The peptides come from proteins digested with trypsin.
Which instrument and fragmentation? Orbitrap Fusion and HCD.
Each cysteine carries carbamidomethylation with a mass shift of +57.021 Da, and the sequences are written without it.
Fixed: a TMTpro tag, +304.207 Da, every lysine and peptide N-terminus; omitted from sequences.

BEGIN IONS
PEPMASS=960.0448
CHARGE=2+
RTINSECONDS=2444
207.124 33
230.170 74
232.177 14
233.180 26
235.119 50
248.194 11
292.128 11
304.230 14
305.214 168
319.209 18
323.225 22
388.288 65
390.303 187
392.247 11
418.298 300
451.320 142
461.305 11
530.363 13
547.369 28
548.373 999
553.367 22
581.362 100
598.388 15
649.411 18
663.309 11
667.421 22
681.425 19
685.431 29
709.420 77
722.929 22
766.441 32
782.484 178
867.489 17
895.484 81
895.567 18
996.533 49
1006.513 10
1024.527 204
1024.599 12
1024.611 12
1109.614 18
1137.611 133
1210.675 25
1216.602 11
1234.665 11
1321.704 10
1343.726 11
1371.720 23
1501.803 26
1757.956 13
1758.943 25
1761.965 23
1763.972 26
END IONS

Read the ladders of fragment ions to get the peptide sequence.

The neutral mass is 1918.075 Da for the 2+ precursor at m/z 960.0448.

Stepping through the y ions from the C-terminus, beginning from water plus a proton (19.018):
y1 451.320: +432.302 = K(+304.21)
y2 548.373: +97.053 = P
y3 685.431: +137.058 = H
y4 782.484: +97.053 = P
y5 895.567: +113.083 = L/I
y6 1024.611: +129.044 = E
y(n) 1210.675: +186.064 = perhaps W, or A + D, or E + G (order unknown)
y(n) 1501.803: +291.128 = perhaps Q + Y (order unknown)
The last y ion falls 417.28 short of MH+, which corresponds to L/I with the terminal +304.21

b series | from N-terminus | start H+ (1.007):
b1 418.298: +417.291 = L/I with the terminal +304.21
b2 581.362: +163.064 = Y
b3 709.420: +128.058 = Q
b4 766.441: +57.021 = G
b5 895.484: +129.043 = E
b6 1024.527: +129.043 = E
b7 1137.611: +113.084 = L/I
b8 1234.665: +97.054 = P
b9 1371.720: +137.055 = H
Final b -> MH+ less water: 529.35 = perhaps K(+304.21) + P (order unknown)

Sequence matched: IYQGEELPHPK (theoretical mass 1918.081 Da). These steps cannot tell L from I.

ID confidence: 0.99
Ions assigned: 207.12 is int(PH-CO), 235.12 is int(PH), 292.13 is int(YQ), 305.21 is cleaved tag, 390.30 is a1+, 418.30 is b1+, 451.32 is y1+, 530.36 is y2-H2O+, 548.37 is y2+, 553.37 is a2+, 581.36 is b2+, 667.42 is y3-H2O+, 681.43 is a3+, 685.43 is y3+, 709.42 is b3+, 766.44 is b4+, 782.48 is y4+, 867.49 is a5+, 895.48 is b5+, 895.57 is y5+, 996.53 is a6+, 1006.51 is b6-H2O+, 1024.53 is b6+, 1024.61 is y6+, 1109.61 is a7+, 1137.61 is b7+, 1210.68 is y8+, 1234.67 is b8+, 1321.70 is y9-NH3+, 1343.73 is a9+, 1371.72 is b9+, 1501.80 is y10+